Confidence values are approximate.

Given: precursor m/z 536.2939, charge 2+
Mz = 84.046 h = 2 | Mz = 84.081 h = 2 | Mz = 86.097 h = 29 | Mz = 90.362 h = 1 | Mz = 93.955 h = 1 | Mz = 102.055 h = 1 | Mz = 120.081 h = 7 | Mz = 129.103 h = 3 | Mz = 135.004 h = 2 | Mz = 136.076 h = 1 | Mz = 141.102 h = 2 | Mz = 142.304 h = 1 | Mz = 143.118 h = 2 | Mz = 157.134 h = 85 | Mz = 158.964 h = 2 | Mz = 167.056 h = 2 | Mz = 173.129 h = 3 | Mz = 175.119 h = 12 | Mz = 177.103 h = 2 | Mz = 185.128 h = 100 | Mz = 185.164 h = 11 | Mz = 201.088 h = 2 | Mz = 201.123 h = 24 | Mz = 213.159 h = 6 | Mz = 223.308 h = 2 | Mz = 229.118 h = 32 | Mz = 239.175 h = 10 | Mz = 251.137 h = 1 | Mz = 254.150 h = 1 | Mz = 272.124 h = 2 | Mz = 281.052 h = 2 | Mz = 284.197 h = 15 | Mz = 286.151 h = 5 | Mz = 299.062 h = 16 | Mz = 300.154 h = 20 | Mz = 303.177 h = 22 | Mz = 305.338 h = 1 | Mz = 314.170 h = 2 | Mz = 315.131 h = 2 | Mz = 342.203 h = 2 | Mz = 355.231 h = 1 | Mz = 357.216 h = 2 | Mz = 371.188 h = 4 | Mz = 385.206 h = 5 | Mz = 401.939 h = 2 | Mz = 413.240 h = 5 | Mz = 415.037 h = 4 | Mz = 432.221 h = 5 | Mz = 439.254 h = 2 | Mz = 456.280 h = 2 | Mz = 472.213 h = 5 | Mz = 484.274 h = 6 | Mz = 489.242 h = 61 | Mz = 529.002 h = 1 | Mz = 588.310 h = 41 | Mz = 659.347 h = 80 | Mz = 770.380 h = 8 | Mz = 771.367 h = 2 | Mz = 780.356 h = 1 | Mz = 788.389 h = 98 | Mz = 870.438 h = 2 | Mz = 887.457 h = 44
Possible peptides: {"ALVEAVGEQR": 0.99}
PTMs: none | Molecular formula: C45H78N14O16 | Precursor mass error: +1.1 ppm | Backbone bonds with an ion: 8 of 9 | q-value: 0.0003 | Neutral mass: 1070.573 Da | Order not fixed by the main ion series: A1-L2
Ions assigned:
imm(E-H2O)	84.046
imm(L/I)	86.097
imm(E)	102.055
a2+	157.134
y1+	175.119
b2+	185.128
int(LV-CO)	185.164
int(EA)	201.088
int(VE-CO)	201.123
int(LV)	213.159
int(VE)	229.118
b3+	284.197
y2-NH3+	286.151
int(VEA)	300.154
y2+	303.177
int(GEQ)	315.131
int(LVE)	342.203
b4+	413.240
y3+	432.221
a5+	456.280
y4-NH3+	472.213
b5+	484.274
y4+	489.242
y5+	588.310
y6+	659.347
y7-H2O+	770.380
y7-NH3+	771.367
y7+	788.389
y8-NH3+	870.438
y8+	887.457

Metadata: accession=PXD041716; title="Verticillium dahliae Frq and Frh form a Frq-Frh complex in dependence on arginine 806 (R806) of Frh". The origin of the sample is Verticillium dahliae JR2. Experimental condition: strain: JR2; material: mycelium; medium: simulated xylem medium; time: 2 days; extract: GFP pull-down eluate. Protein cleavage by trypsin. Instrument | Q Exactive HF. Fragments with a clear isotope pattern were recalculated as singly charged ions.